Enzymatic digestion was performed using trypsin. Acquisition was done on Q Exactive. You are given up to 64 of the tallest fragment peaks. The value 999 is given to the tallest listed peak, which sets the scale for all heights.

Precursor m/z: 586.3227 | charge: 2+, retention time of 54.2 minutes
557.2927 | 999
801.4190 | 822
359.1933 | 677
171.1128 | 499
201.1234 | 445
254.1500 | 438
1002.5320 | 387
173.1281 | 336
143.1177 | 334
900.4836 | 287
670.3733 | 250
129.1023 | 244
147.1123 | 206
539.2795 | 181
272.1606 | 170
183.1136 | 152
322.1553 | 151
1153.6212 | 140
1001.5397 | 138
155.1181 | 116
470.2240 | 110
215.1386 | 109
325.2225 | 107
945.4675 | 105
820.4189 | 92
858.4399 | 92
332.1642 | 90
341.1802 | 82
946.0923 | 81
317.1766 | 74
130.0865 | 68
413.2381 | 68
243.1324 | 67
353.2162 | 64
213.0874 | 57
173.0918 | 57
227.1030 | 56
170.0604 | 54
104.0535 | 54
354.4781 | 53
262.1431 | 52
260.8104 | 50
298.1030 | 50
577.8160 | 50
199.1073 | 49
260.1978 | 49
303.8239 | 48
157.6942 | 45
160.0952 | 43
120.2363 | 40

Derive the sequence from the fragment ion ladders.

The precursor appears at m/z 586.3227 with charge 2+; its neutral mass is 1170.631 Da.

y ladder as read from the C-terminus, with water plus a proton (19.018) as the base:
y1 147.1123: +128.0945 = K
y2 262.1431: +115.0308 = D
y3 359.1933: +97.0502 = P
y5 557.2927: +198.0994 = possibly P + T (order not shown)
y6 670.3733: +113.0806 = L/I
y7 801.4190: +131.0457 = M
y8 900.4836: +99.0646 = V
y9 1001.5397: +101.0561 = T
From the last y ion up to MH+: 170.10 = possibly A + V, or G + L/I (order not shown)

b series, reading in from the N-terminus, initial value a proton (1.007):
b2 171.1128: +170.1055 = possibly A + V, or G + L/I (order not shown)
b3 272.1606: +101.0478 = T

Sequence with mass gaps: (170.1055 Da)TVML(198.0994 Da)PDK. L stands for leucine or isoleucine, which have the same mass.

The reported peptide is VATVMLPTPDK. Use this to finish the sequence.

170.1055 Da is VA, whose residues add up to 170.106.
198.0994 Da is PT, whose residues add up to 198.100.
Total: 1170.632 Da calculated, 1170.631 Da from the precursor.

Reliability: high
Assignments: 147.1123 [y1]; 262.1431 [y2]; 359.1933 [y3]; 557.2927 [y5]; 670.3733 [y6]; 801.4190 [y7]; 900.4836 [y8]; 1001.5397 [y9]; 171.1128 [b2]; 272.1606 [b3]; 129.1023 [y1-H2O]; 130.0865 [y1-NH3]; 341.1802 [y3-H2O]; 539.2795 [y5-H2O]; 254.1500 [b3-H2O]; 353.2162 [b4-H2O]; 143.1177 [a2]; 577.8160 [parent-NH3++]; 173.0918 [internal AT]; 173.1281 [internal TV-CO]; 183.1136 [internal TV-H2O]; 199.1073 [internal PT]; 201.1234 [internal TV]; 213.0874 [internal PD]; 332.1642 [internal TVM]; 104.0535 [immonium M]